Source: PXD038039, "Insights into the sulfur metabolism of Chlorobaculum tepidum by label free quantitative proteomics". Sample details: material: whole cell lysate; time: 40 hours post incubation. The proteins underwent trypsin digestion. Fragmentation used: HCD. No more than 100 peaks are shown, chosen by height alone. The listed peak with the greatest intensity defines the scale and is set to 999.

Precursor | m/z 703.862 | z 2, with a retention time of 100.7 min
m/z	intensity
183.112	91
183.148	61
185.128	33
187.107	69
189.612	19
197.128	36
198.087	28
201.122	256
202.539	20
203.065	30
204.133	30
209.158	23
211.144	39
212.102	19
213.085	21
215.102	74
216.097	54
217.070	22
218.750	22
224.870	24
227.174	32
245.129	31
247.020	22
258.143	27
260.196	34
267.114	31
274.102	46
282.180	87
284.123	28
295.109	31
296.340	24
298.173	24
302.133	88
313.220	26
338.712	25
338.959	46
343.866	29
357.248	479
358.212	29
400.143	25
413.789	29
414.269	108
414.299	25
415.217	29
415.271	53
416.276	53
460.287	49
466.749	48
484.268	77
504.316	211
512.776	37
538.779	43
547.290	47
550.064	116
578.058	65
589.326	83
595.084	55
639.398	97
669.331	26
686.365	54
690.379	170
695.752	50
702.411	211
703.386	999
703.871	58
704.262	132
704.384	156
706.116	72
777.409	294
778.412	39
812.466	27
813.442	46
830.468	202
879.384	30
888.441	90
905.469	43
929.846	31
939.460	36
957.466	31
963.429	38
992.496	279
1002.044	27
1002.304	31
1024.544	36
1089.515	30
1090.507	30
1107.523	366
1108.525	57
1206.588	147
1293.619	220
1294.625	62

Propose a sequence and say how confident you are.
ISVDSQSGEFPLK
Match probability: 99%

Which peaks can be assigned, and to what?
b2-18 183.112
internal PL-28 183.148
internal SV 187.107
internal SQ-18 198.087
b2 201.122
internal DS 203.065
internal PL 211.144
internal VD 215.102
internal SQ 216.097
internal FP 245.129
y2 260.196
internal SGE 274.102
b3-18 282.180
internal SVD-18 284.123
internal SVD 302.133
y3 357.248
internal FPL 358.212
b4 415.217
y4 504.316
y6 690.379
y7 777.409
y7 M+1 778.412
y8-17 888.441
y8 905.469
y9 992.496
y10-18 1089.515
y10-17 1090.507
y10 1107.523
y10 M+1 1108.525
y11 1206.588
y12 1293.619
y12 M+1 1294.625

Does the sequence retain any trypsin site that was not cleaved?
No, none.

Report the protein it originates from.
NAD kinase (nadK, Q8KG83), residues 219 to 231.

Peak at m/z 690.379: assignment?
At m/z 690.379: y6, corresponding to the last 6 residues (GEFPLK), charge 1+.

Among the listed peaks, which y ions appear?
y2, y3, y4, y6, y7, y8, y9, y10, y11 and y12.